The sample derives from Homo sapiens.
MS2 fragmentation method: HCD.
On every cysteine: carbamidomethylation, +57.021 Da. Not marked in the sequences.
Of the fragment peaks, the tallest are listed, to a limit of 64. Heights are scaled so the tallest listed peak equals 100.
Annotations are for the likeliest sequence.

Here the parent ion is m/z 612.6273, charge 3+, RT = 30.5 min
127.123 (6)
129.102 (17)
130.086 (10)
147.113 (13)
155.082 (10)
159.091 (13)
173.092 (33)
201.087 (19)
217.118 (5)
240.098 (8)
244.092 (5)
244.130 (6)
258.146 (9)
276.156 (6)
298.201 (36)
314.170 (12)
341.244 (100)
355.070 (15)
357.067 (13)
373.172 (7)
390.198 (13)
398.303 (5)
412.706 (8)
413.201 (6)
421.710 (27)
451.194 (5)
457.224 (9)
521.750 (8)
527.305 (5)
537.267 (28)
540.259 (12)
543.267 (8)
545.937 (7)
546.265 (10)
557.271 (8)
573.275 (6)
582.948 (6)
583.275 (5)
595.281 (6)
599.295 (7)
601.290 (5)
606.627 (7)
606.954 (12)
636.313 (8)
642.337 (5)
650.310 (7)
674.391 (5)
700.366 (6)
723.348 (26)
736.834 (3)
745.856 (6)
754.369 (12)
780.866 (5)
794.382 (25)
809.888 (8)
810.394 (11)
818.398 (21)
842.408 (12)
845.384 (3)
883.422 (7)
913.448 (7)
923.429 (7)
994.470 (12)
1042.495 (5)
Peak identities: {"y1 +K": 147.113, "y2 +E": 276.156, "y3 +N": 390.198, "y4 +F": 537.267, "y5 +W": 723.348, "y6 +A": 794.382, "y7 +E": 923.429, "y8 +A": 994.470, "y12++": 754.369, "y13++ +Q": 818.398, "y13+++": 545.937, "b2 +AE": 201.087, "b5 +QNR": 599.295, "b7 +KD": 842.408, "b7++": 421.710, "b8 +A": 913.448, "b8++": 457.224, "b9 +E": 1042.495, "b9++": 521.750, "b10++ +A": 557.271, "b11++ +W": 650.310, "b13++ +FN": 780.866, "b14++ +E": 845.384, "y1-H2O": 129.102, "y1-NH3": 130.086, "y2-H2O": 258.146, "y3-NH3": 373.172, "y12-NH3++": 745.856, "y13-NH3++": 809.888, "b7-H2O++": 412.706, "b7-NH3++": 413.201, "a2": 173.092, "precursor-H2O+++": 606.627, "precursor-NH3+++": 606.954, "internal NE": 244.092, "internal KD": 244.130, "internal QNRK": 527.305, "W immonium": 159.091, "y13-NH3++ 13C": 810.394}
First choice: AEQNRKDAEAWFNEK [99%]
Modified residues: none
Precursor mass error: +0.1 ppm
Intensity explained: 59%
Cleavages seen: 11 of 14
Neutral mass: 1834.860 Da